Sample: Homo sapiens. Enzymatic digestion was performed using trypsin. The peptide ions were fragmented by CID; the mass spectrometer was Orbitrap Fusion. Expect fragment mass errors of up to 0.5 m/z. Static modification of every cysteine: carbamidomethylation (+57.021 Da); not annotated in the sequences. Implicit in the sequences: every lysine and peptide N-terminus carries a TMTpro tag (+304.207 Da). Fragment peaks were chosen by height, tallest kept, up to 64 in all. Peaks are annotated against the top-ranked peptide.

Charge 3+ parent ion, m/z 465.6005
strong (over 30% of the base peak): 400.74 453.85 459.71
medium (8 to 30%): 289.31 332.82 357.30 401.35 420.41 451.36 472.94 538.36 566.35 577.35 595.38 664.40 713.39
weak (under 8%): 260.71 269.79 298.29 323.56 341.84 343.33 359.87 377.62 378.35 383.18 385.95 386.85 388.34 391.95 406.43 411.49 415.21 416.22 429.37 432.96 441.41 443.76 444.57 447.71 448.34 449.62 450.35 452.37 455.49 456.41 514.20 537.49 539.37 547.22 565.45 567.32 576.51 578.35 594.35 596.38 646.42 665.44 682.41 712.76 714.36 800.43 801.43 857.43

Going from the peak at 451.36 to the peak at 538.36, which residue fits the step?
The observed gap, 87.00, agrees with the residue mass of serine (S), 87.03.

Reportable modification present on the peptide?
No.

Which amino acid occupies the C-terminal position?
Residue: lysine (K).

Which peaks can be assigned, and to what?
ion	m/z
y4-H2O++	332.82
y4++	341.84
b3++	357.30
b4++	400.74
b5-H2O++	420.41
b5++	429.37
y1	451.36
parent-H2O+++	459.71
b6++	472.94
y2	538.36
y2 13C	539.37
b2	566.35
b2 13C	567.32
y3-H2O	577.35
y3	595.38
y3 13C	596.38
y4-H2O	664.40
y4-H2O 13C	665.44
y4	682.41
b3	713.39
b3 13C	714.36
b4	800.43
b4 13C	801.43
b5	857.43

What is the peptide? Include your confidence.
FNFSGSK - very high

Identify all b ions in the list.
b2, b3, b4, b5 and b6.

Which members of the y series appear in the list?
y1, y2, y3 and y4.

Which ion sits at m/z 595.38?
What appears at m/z 595.38 is y3, namely the last 3 residues (GSK), charge 1+.